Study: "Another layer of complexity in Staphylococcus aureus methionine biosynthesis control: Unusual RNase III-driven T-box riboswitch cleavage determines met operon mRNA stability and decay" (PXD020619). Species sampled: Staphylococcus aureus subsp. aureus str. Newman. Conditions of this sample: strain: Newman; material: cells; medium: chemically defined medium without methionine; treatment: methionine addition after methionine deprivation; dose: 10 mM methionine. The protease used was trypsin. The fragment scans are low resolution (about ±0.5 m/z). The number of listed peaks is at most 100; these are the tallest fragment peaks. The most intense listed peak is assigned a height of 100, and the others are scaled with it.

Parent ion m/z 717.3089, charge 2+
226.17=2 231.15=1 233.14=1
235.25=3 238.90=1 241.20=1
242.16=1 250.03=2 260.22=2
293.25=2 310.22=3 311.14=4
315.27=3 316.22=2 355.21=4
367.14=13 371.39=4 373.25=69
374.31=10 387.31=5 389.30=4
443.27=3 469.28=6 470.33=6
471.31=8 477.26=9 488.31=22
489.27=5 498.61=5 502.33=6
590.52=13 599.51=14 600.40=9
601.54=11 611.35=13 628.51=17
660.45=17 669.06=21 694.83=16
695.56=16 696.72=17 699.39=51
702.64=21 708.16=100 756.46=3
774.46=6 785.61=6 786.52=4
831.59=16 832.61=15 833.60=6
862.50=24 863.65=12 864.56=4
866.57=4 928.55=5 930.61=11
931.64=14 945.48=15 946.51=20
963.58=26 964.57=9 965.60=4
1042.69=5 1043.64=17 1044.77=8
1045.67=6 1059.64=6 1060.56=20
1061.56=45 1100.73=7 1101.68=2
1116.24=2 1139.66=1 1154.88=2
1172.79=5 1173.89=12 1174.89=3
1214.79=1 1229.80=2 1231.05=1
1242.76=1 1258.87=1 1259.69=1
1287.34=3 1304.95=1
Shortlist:
* YGP(+15.99)HTMAGDDPTR (0.50)
* YGPH(+15.99)TMAGDDPTR (0.35)
* YGPHTM(+15.99)AGDDPTR (0.10)
Protein's organism: Staphylococcus aureus
Measured neutral mass: 1432.603 Da
Peak annotations, taking the likeliest candidate: 708.16: prec-H2O++, 373.25: y3, 1061.56: b10, 963.58: y9, 862.50: y8, 488.31: y4, 946.51: b9, 660.45: y6, 831.59: b8, 945.48: y9-H2O, 863.65: y8 M+1, 374.31: y3 M+1, 964.57: y9 M+1, 471.31: b4, 1100.73: y10, 774.46: b7, 928.55: b9-H2O, 489.27: y4 M+1, 756.46: b7-H2O, 443.27: a4, 1101.68: y10 M+1